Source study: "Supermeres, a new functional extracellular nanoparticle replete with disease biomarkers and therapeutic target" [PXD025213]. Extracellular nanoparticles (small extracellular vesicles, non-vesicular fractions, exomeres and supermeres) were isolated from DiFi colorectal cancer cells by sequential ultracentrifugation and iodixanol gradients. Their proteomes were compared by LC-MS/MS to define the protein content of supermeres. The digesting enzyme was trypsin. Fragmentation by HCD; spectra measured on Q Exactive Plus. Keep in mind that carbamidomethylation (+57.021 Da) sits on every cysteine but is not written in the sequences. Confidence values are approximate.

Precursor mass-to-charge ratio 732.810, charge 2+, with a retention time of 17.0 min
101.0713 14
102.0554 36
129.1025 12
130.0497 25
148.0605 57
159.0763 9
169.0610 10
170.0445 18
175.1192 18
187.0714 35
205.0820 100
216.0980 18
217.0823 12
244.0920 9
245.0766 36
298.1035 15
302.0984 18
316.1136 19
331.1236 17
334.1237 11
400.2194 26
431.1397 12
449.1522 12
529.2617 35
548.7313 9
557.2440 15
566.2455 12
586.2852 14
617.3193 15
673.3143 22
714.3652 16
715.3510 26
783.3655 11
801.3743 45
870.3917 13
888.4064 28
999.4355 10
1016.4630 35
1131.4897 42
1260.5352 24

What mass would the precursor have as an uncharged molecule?
Using (m/z − 1.00728) × 2, the mass is 1463.605 Da.

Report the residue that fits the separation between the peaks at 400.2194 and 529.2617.
The residue matching the gap of 129.0423 is glutamate (E), residue mass 129.0426.

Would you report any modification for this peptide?
None to report.

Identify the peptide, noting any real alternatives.
KGDVEGSQSQDEGE
Est. probability: 99%

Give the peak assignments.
{"148.0605": "y1", "205.0820": "y2", "334.1237": "y3", "449.1522": "y4", "400.2194": "b4", "529.2617": "b5", "586.2852": "b6", "673.3143": "b7", "801.3743": "b8", "888.4064": "b9", "1016.4630": "b10", "1131.4897": "b11", "566.2455": "b11(2+)", "1260.5352": "b12", "130.0497": "y1-H2O", "187.0714": "y2-H2O", "316.1136": "y3-H2O", "431.1397": "y4-H2O", "783.3655": "b8-H2O", "870.3917": "b9-H2O", "999.4355": "b10-NH3", "557.2440": "b11-H2O(2+)", "216.0980": "int SQ", "217.0823": "int DE-CO", "244.0920": "int QD", "245.0766": "int DE", "302.0984": "int DEG", "331.1236": "int SQD", "101.0713": "imm(Q)", "102.0554": "imm(E)"}

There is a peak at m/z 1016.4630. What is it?
m/z 1016.4630 is labelled b10, which refers to the first 10 residues (KGDVEGSQSQ), charge 1+.

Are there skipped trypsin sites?
No cut occurred after K1, so the count is 1.

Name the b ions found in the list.
b4, b5, b6, b7, b8, b9, b10, b11 and b12.

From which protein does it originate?
Structural maintenance of chromosomes protein 3 (SMC3, Q9UQE7), residues 1059 to 1072.